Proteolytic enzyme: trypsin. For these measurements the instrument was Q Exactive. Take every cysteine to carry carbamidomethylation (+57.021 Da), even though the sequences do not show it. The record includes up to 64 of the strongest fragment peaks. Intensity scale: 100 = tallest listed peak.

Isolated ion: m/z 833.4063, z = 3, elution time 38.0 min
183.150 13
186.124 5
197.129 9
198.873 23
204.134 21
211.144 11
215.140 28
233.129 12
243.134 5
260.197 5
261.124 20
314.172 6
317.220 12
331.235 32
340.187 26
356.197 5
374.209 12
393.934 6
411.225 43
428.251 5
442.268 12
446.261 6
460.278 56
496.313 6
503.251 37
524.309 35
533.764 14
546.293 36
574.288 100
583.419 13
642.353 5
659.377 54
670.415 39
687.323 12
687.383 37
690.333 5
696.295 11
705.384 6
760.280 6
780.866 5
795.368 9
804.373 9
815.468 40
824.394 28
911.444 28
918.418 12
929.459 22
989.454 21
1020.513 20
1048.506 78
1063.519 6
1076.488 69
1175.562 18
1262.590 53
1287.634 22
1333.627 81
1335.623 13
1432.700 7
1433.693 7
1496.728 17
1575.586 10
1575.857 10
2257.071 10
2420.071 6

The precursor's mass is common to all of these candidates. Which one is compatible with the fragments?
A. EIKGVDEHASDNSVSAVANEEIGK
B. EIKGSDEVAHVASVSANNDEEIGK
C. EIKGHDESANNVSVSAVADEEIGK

B; EIKGSDEVAHVASVSANNDEEIGK. A count of matched b and y ions gives 8 for A, 16 for B and 6 for C.

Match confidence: very high
Ion assignments:
  186.124 y2-H2O
  204.134 y2
  215.140 a2
  243.134 b2
  317.220 y3
  411.225 b4-NH3
  428.251 b4
  446.261 y4
  533.764 b10^2+
  574.288 b11-H2O^2+
  690.333 y6
  804.373 y7
  911.444 b9-H2O
  918.418 y8
  929.459 b9
  989.454 y9
  1048.506 b10-H2O
  1076.488 y10
  1175.562 y11
  1262.590 y12
  1333.627 y13
  1432.700 y14
  1433.693 y14 iso1